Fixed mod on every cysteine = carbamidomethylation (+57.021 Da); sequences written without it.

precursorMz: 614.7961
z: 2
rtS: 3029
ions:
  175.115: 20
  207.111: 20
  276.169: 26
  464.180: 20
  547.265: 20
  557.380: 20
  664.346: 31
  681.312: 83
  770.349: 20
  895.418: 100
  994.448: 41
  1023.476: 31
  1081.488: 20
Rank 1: FSVDVFEETR
Confidence: fairly confident
PTMs: none | Monoisotopic mass: 1227.5772 Da | Mass error: +0.4 ppm | Intensity explained: 51% | Backbone bonds with an ion: 3 of 9 | Protein: Homogentisate 1,2-dioxygenase (Hgd, O09173) | Position in protein: 188-197 | Stretches of unproven order: F1-V3, D4-V5, F6-E8, T9-R10
Fragment assignments:
- y2, 276.169
- y5, 681.312
- y7, 895.418
- a2, 207.111

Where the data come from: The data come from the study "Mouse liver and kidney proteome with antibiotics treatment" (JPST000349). The sample under study is from Mus musculus. Recorded for this sample: material: kidney. Proteins were subjected to digestion with trypsin. The instrument was TripleTOF 5600.